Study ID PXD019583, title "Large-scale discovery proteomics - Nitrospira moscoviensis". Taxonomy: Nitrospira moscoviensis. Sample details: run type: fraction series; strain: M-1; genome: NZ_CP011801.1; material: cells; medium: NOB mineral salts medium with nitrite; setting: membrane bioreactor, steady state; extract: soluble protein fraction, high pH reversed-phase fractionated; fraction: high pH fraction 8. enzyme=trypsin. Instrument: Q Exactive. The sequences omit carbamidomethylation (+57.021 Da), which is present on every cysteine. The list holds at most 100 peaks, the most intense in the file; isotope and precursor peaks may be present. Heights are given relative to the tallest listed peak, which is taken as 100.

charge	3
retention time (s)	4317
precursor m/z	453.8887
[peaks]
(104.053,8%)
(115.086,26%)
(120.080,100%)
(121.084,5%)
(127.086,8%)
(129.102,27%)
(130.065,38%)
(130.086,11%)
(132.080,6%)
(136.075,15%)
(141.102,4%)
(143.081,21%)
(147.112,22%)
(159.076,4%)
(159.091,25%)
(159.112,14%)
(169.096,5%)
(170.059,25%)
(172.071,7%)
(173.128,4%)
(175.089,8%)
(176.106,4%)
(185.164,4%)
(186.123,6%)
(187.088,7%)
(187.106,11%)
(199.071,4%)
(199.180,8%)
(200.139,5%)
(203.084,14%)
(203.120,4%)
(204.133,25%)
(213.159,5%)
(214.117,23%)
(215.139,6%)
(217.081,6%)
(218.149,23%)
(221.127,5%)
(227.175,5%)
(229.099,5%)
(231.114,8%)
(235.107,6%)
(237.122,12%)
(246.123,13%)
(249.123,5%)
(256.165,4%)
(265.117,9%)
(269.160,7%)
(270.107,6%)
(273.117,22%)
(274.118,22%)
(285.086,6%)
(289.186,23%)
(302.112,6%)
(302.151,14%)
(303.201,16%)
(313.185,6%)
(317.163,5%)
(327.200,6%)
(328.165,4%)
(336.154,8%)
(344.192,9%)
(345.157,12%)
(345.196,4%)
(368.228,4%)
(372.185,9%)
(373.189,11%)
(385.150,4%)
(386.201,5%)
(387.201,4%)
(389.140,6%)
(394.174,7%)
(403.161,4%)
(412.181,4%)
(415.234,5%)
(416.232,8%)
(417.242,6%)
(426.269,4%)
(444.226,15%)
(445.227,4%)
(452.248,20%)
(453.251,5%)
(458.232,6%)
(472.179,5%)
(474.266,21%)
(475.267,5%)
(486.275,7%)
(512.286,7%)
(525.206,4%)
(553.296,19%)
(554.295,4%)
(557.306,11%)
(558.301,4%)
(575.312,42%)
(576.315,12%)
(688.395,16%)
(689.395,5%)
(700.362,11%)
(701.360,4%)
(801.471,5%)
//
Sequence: VSWDTAFTYAAK 99%
PTMs: none | Monoisotopic mass: 1358.6507 Da | Error: -4.7 ppm | Bond coverage: 9 of 11 | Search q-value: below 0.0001 | Measured neutral mass: 1358.644 Da
Fragment matches: 120.080 (imm(F)) | 121.084 (imm(F) isotope) | 129.102 (y(1)-H2O) | 130.086 (y(1)-NH3) | 136.075 (imm(Y)) | 147.112 (y(1)) | 159.091 (imm(W)) | 159.112 (a(2)) | 169.096 (b(2)-H2O) | 187.106 (b(2)) | 200.139 (y(2)-H2O) | 218.149 (y(2)) | 289.186 (y(3)) | 336.154 (internal TYA) | 373.189 (b(3)) | 385.150 (internal WDT-H2O) | 386.201 (y(7) 2+) | 394.174 (internal FTY-H2O) | 403.161 (internal WDT) | 412.181 (internal FTY) | 452.248 (y(4)) | 453.251 (y(4) isotope) | 553.296 (y(5)) | 554.295 (y(5) isotope) | 700.362 (y(6)) | 701.360 (y(6) isotope)
Another precursor seems to contribute: AAAMVLIITGNVGK/3 at m/z 453.27, with 143.081 (b(2)) | 204.133 (y(2)) | 214.117 (b(3)) | 303.201 (y(3)) | 345.157 (b(4)) | 417.242 (y(4)) | 444.226 (b(5)) | 474.266 (y(5)) | 557.306 (b(6)) | 575.312 (y(6)) | 688.395 (y(7))